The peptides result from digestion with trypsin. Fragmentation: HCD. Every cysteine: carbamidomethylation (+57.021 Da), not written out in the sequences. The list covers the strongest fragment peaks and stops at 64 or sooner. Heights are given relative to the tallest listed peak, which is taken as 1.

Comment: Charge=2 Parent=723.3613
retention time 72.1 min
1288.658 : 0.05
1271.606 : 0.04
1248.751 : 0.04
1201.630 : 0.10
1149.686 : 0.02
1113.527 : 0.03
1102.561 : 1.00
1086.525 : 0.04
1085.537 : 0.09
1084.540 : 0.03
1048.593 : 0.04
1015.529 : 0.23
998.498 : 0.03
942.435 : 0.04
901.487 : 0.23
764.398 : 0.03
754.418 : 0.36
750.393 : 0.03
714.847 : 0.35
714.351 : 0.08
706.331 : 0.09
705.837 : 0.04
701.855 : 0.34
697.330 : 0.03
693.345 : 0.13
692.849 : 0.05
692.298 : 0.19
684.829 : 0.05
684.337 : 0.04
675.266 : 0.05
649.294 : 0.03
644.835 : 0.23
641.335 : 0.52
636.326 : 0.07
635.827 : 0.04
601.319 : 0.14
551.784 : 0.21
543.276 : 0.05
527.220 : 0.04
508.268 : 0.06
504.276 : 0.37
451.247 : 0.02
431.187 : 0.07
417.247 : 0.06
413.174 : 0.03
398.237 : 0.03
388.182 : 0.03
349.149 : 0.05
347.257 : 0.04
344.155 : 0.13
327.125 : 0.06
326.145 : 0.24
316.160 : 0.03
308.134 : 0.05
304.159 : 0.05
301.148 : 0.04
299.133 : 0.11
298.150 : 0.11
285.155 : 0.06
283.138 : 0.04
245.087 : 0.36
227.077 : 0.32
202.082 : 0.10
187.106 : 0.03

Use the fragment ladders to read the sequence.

The precursor appears at m/z 723.3613 with charge 2+; its neutral mass is 1444.708 Da.

We read the y series from the C-terminus, starting from water plus a proton (19.018):
y2 304.159: +285.141 = perhaps E + R, or V + W (order unknown)
y3 417.247: +113.088 = L/I
y4 504.276: +87.029 = S
y5 641.335: +137.059 = H
y6 754.418: +113.083 = L/I
y7 901.487: +147.069 = F
y8 1015.529: +114.042 = N
y9 1102.561: +87.032 = S
y10 1201.630: +99.069 = V
y11 1288.658: +87.028 = S
Last y ion to MH+: 157.06 = N with the terminal +43.01

Stepping through the b ions from the N-terminus, beginning from a proton (1.007):
b2 245.087: +244.080 = perhaps D + E, or M(+15.99) + P (order unknown)
b3 344.155: +99.068 = V
b4 431.187: +87.032 = S
b6 692.298: +261.111 = perhaps F + N (order unknown)
b8 942.435: +250.137 = perhaps H + L/I (order unknown)
b? 1271.606: +329.171 = an unassigned stretch
Remaining mass between the last b ion and MH+ - H2O: 156.10 = R

Across the two ladders, b 1271.606 to the complement of y 304.159: 129.04 = E

Spectrum assigned to (+43.01)-NSVSNFLHSLER (calc. 1444.706 Da). The masses do not tell L from I, so that choice is not read from the ladders.

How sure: 0.99
Matched peaks:
| m/z | ion |
|---|---|
| 304.159 | y2+ |
| 417.247 | y3+ |
| 504.276 | y4+ |
| 641.335 | y5+ |
| 754.418 | y6+ |
| 901.487 | y7+ |
| 451.247 | y7++ |
| 1015.529 | y8+ |
| 508.268 | y8++ |
| 1102.561 | y9+ |
| 551.784 | y9++ |
| 1201.630 | y10+ |
| 601.319 | y10++ |
| 1288.658 | y11+ |
| 644.835 | y11++ |
| 245.087 | b2+ |
| 344.155 | b3+ |
| 431.187 | b4+ |
| 692.298 | b6+ |
| 942.435 | b8+ |
| 1271.606 | b11+ |
| 998.498 | y8-NH3+ |
| 1085.537 | y9-NH3+ |
| 543.276 | y9-NH3++ |
| 635.827 | y11-H2O++ |
| 636.326 | y11-NH3++ |
| 227.077 | b2-H2O+ |
| 326.145 | b3-H2O+ |
| 413.174 | b4-H2O+ |
| 527.220 | b5-H2O+ |
| 675.266 | b6-NH3+ |
| 316.160 | a3+ |
| 714.351 | precursor-H2O++ |
| 714.847 | precursor-NH3++ |
| 187.106 | internal-SV |
| 202.082 | internal-SN |
| 283.138 | internal-VSN-H2O |
| 301.148 | internal-VSN |
| 349.149 | internal-SNF |
| 388.182 | internal-SVSN |